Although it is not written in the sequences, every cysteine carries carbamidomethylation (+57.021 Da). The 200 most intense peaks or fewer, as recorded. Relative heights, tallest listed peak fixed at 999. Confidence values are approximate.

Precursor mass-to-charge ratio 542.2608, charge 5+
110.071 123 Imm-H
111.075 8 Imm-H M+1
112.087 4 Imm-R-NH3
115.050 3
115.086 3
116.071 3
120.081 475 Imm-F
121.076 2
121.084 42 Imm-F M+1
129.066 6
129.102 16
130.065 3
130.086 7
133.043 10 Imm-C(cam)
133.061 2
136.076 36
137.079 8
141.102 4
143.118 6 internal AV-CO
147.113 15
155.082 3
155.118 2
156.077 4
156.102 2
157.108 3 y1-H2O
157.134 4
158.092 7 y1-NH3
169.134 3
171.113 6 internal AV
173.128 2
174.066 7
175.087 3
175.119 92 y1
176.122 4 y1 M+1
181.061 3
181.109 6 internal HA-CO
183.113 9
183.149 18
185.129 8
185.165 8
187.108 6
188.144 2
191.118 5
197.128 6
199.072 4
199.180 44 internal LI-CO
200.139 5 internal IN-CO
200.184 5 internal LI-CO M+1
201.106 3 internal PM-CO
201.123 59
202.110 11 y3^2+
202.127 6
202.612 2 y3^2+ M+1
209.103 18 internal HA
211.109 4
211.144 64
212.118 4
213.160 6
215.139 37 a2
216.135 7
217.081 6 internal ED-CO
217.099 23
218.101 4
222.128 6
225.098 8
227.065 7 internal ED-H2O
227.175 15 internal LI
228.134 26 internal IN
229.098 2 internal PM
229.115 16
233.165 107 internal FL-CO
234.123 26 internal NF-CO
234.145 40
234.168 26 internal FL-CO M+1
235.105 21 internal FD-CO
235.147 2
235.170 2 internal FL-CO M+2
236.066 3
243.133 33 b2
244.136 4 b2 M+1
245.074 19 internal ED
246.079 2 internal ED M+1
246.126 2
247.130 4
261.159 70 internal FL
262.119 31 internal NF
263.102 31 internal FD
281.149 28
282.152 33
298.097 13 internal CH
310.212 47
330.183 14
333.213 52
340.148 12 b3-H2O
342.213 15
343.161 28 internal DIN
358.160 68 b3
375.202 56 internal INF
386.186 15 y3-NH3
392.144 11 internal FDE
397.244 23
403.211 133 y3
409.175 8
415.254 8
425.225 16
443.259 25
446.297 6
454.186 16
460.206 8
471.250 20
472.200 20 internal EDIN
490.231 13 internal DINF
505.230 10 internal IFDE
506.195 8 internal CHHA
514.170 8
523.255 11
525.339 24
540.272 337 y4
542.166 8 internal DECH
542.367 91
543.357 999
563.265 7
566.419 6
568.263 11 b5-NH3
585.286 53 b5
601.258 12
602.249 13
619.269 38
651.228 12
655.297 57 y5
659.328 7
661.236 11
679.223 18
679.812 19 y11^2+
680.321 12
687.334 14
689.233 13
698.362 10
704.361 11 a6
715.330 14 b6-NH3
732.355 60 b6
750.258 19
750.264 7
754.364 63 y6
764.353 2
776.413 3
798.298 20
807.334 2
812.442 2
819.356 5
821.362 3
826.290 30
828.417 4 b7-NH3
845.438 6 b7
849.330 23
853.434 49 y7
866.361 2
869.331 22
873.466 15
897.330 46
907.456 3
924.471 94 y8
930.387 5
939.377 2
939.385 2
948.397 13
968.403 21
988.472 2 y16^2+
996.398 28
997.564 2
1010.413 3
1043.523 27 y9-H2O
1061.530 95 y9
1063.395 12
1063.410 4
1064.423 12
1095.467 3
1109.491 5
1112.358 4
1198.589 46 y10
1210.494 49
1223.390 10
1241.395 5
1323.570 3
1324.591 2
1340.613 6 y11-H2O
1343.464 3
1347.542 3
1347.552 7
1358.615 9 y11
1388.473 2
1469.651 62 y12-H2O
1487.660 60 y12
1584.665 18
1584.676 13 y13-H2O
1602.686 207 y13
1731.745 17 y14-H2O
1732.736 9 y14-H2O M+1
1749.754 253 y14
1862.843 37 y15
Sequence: IEDINFLIFDECHHAVVDHPMR (prob. 99%)
Formula: C120H179N33O35S2; Calculated monoisotopic mass: 2706.2683 Da; Intensity explained: 57%; Bond coverage: 18 of 21; Order not fixed by the main ion series: I1-E2, I4-N5, P20-M21

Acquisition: Species listed for the study: Spodoptera frugiperda and Trichoplusia ni. Experimental condition: strain: Sf21; material: cells; extract: tryptic peptides, high pH reversed-phase prefractionated; method: MaxQuant Andromeda peak list, HCD FTMS. The enzyme used for digestion was trypsin. Note that fragments of known charge are reported as if singly charged.